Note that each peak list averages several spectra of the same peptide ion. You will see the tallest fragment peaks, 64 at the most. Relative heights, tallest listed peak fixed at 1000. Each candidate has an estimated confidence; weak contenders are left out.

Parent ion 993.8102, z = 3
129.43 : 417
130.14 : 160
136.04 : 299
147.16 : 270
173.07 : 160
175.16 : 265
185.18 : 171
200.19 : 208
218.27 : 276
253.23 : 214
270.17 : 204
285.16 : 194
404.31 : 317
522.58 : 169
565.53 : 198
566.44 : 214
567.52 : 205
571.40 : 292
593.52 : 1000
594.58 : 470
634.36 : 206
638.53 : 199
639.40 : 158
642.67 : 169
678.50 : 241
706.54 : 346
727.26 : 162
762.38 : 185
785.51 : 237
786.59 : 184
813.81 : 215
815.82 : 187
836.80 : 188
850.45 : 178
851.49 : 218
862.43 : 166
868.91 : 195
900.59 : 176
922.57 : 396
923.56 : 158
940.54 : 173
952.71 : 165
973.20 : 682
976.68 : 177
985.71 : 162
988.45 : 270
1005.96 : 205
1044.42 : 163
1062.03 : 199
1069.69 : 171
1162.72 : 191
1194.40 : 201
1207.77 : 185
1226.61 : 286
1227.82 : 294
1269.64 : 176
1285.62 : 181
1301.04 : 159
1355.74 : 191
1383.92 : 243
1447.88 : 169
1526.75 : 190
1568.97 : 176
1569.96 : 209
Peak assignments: 147.16 [y1]; 218.27 [y2]; 404.31 [y4]; 638.53 [y6]; 785.51 [y7]; 922.57 [y8]; 1069.69 [y9]; 642.67 [y11²⁺]; 706.54 [y13²⁺]; 1526.75 [y14]; 1194.40 [y21²⁺]; 1355.74 [y24²⁺]; 270.17 [b2]; 593.52 [b5]; 850.45 [b7]; 1226.61 [b10]; 1568.97 [b13]; 130.14 [y1-NH3]; 200.19 [y2-H2O]; 253.23 [b2-NH3]; 1162.72 [b20-H2O²⁺]; 565.53 [a5]; 813.81 [y15²⁺ or b14²⁺]; 594.58 [b5 isotope]; 923.56 [y8 isotope]; 1569.96 [b13 isotope]
Top hit: LRIPLPC[Carbamidomethyl]TC[Carbamidomethyl]DQVDGADVM[Oxidation]HFAYSVAK
Conf.: 99%
Cleavages seen: 14 of 25
Order taken from the database: L1-R2, I3-L5, P6-C7, T8-D10, Q11-V12, G14-A15, D16-V17, A21-Y22, S23-V24

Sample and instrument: Species: Zea mays. Fragmentation was carried out by HCD. The fragment scans are low resolution (about ±0.5 m/z).